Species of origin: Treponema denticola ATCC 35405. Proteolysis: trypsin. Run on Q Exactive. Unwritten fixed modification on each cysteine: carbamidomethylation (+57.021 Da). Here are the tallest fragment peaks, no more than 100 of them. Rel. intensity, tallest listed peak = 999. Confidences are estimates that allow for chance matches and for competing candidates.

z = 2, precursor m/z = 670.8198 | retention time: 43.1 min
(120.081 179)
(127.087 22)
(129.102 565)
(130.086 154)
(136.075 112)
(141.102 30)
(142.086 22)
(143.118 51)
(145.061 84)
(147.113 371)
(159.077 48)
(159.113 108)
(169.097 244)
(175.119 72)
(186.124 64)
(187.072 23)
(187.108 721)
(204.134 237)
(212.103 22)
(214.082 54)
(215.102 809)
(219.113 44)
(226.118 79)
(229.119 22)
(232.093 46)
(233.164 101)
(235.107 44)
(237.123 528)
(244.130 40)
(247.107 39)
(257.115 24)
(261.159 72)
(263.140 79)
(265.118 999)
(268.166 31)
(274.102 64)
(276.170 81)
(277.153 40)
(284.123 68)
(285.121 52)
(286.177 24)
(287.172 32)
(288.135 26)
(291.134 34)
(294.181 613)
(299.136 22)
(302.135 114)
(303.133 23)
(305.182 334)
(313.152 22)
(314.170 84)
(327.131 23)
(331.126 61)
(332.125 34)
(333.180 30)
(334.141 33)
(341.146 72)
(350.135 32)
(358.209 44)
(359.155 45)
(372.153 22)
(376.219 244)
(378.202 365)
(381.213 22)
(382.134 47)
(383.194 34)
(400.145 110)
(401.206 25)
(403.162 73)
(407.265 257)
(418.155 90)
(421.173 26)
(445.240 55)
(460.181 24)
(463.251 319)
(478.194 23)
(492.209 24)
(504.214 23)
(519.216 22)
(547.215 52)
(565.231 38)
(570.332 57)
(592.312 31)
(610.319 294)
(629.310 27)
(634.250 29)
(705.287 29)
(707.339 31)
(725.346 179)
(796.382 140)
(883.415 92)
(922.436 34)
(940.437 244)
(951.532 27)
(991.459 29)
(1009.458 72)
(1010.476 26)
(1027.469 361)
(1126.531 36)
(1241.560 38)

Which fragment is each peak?
120.081 (Imm-F); 129.102 (y1-H2O); 130.086 (y1-NH3); 145.061 (int. SG); 147.113 (y1); 159.077 (int. SA); 186.124 (y2-H2O); 187.072 (int. AD); 187.108 (a2); 204.134 (y2); 214.082 (int. SGS-H2O); 215.102 (b2); 226.118 (int. VSG-H2O); 232.093 (int. SGS); 235.107 (int. FS); 244.130 (int. VSG); 274.102 (int. SAD); 284.123 (int. DVS-H2O); 286.177 (a3); 287.172 (y3-H2O); 302.135 (int. DVS); 305.182 (y3); 314.170 (b3); 331.126 (int. GSAD); 332.125 (int. DFS-H2O); 334.141 (int. ADF); 350.135 (int. DFS); 358.209 (y4-H2O); 359.155 (int. DVSG); 376.219 (y4); 383.194 (b4-H2O); 401.206 (b4); 421.173 (int. SADF); 445.240 (y5-H2O); 463.251 (y5); 592.312 (y6-H2O); 610.319 (y6); 707.339 (y7-H2O); 725.346 (y7); 796.382 (y8); 883.415 (y9); 940.437 (y10); 1009.458 (y11-H2O); 1027.469 (y11); 1126.531 (y12); 1241.560 (y13)

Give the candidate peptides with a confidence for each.
1. VDVSGSADFSATGK 99%